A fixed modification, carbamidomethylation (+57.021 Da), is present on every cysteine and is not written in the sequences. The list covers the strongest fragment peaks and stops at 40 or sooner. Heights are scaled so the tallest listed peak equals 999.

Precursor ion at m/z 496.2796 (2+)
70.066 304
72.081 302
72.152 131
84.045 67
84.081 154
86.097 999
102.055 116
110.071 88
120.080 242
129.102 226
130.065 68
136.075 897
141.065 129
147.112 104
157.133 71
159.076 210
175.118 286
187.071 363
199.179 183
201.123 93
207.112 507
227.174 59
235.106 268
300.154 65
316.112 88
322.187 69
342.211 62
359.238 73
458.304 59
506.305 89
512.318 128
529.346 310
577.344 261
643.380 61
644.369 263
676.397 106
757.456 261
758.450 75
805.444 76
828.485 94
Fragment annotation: 175.118 -> y1, 359.238 -> y3, 458.304 -> y4, 529.346 -> y5, 644.369 -> y6, 757.456 -> y7, 828.485 -> y8, 235.106 -> b2, 342.211 -> y3-NH3, 512.318 -> y5-NH3, 207.112 -> a2, 159.076 -> int(DA-CO), 187.071 -> int(DA), 300.154 -> int(ALD), 72.081 -> V immonium, 86.097 -> L/I immonium, 136.075 -> Y immonium
Ranked matches:
1. YALDAVIAR, 99%
Modifications: none
Chemical formula: C45H74N12O13
Calculated mass: 990.5498 Da
Precursor error: -5.2 ppm
Cleavages seen: 7 of 8
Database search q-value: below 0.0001
Source protein: Sigma-54 dependent transcriptional regulator (atoC, A0A0K2GEN3)
Position in protein: 138-146
Neutral mass: 990.545 Da
Residues the ladder does not order: I7-A8

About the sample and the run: The biological source of the sample is Nitrospira moscoviensis. Recorded for this sample: run type: fraction series; strain: M-1; genome: NZ_CP011801.1; material: cells; medium: NOB mineral salts medium with nitrite; setting: membrane bioreactor, steady state; extract: soluble protein fraction, high pH reversed-phase fractionated; fraction: high pH fraction 8. Proteins were proteolysed with trypsin. Data acquired on Q Exactive.